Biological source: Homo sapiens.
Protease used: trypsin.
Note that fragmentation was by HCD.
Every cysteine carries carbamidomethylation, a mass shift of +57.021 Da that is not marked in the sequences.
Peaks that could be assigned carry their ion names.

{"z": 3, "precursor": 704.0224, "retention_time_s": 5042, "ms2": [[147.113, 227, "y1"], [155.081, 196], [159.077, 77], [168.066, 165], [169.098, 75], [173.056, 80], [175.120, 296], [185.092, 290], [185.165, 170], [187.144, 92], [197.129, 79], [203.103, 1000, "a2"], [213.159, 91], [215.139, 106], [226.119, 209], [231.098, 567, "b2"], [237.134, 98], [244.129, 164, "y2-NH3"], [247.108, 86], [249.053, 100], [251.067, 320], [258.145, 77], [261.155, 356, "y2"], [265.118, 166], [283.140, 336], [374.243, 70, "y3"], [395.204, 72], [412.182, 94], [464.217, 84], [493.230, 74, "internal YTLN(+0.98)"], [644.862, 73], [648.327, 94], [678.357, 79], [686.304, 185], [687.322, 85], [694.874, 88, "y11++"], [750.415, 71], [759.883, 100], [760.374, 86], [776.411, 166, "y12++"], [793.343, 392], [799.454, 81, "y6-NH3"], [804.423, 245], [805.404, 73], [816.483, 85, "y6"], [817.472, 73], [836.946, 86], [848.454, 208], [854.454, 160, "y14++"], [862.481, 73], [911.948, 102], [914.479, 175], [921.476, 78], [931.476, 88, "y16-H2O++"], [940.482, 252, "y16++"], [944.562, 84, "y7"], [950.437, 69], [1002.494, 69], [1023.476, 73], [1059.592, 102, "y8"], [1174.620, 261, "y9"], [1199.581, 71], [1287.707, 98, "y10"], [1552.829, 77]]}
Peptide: TEGDGVYTLN(+0.98)DKKQWINK
Probability correct: 99%
Mods: deamidation on N10 | Elemental formula: C93H144N24O32 | Calculated monoisotopic mass: 2109.0378 Da | Precursor mass error: +3.6 ppm | Bonds covered: 12 of 17 | Neutral mass: 2109.045 Da